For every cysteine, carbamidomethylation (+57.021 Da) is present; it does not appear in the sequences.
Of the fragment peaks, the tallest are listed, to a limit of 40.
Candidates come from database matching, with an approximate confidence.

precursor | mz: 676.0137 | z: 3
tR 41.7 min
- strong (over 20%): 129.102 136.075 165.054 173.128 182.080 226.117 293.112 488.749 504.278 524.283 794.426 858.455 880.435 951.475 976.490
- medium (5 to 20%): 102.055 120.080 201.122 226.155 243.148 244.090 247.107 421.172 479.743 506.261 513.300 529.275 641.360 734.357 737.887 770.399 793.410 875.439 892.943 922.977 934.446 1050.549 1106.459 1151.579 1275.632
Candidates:
1. KNPKFMETVAEKALQEY 0.99
Calculated mass: 2025.0241 Da | Mass error: -2.4 ppm | Matched intensity: 69% | From protein: Clusterin (CLU, P10909) | Protein positions: 426-442 | Protein's organism: Homo sapiens | Precursor neutral mass: 2025.019 Da
Fragment ions: 182.080 y1+ | 293.112 y2-H2O+ | 951.475 y8+ | 136.075 immonium Y | 173.128 TV-CO internal | 976.490 b8+ | 488.749 b8++ | 880.435 y7+ | 858.455 b15++ | 794.426 b14++ | 226.117 b2-NH3+ | 737.887 b13++ | 479.743 b8-H2O++ | 201.122 TV internal | 243.148 b2+ | 529.275 b9-H2O++ | 934.446 y8-NH3+ | 1151.579 y10+ | 102.055 immonium E | 922.977 b16++ | 875.439 b7+ | 1275.632 b11+ | 120.080 immonium F | 226.155 PK internal | 1050.549 y9+ | 421.172 y3-H2O+

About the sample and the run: The sample is from Homo sapiens. Acquired with HCD fragmentation.